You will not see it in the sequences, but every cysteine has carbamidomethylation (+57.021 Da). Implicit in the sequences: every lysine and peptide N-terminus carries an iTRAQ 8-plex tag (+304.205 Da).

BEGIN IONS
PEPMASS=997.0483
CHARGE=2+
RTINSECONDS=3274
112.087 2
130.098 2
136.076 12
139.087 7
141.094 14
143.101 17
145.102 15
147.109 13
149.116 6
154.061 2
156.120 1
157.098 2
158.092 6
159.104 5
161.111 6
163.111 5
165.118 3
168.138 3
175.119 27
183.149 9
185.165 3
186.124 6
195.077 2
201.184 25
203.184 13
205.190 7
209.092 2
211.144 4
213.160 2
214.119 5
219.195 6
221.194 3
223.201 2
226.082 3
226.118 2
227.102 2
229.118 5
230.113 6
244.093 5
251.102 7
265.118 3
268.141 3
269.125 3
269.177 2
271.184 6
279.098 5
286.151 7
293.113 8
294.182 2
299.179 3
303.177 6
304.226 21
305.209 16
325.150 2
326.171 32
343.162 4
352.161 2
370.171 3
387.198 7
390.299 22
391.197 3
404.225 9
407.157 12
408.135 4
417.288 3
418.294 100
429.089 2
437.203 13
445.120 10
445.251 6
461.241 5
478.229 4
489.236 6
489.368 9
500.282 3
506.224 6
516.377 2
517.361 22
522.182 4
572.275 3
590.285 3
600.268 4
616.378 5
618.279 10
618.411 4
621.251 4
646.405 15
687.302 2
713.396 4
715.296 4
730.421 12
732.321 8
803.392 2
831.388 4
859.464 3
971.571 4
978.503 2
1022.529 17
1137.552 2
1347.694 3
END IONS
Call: LVEPLDYENVITQR (prob. 0.99)
Modifications: only the fixed ones
Formula: C82[13C]7H145N22[15N]O28
Calculated monoisotopic mass: 1992.0835 Da
Precursor error: -0.7 ppm
Matched intensity: 53%
Protein: Dedicator of cytokinesis 11 (Dock11, A0A0G2JV16)
Protein positions: 39-52
Explained peaks:
ion	m/z
imm(R-NH3)	112.09
imm(Y)	136.08
y(1)-NH3	158.09
y(1)	175.12
y(2)-NH3	286.15
y(2)	303.18
cleaved tag	305.21
internal-ENV-H2O	325.15
internal-VEP	326.17
internal-ENV	343.16
y(3)-NH3	387.20
a(1)	390.30
y(3)	404.23
internal-YEN	407.16
internal-DYE	408.14
b(1)	418.29
internal-PLDY	489.24
a(2)	489.37
y(4)-NH3	500.28
internal-YENV	506.22
b(2)	517.36
internal-DYEN	522.18
y(5)	616.38
internal-PLDYE	618.28
a(3)	618.41
b(3)	646.41
y(6)-NH3	713.40
y(6)	730.42
internal-PLDYEN	732.32
y(7)	859.46
b(6)	971.57
y(8)	1022.53
y(9)	1137.55
y(11)	1347.69

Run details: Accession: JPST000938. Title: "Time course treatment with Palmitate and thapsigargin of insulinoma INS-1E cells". The origin of the sample is Rattus rattus. Recorded for this sample: material: INS-1E insulinoma cells; strain: INS-1E. Protease for the digest: trypsin. Instrument and fragmentation method: LTQ Orbitrap Velos, HCD.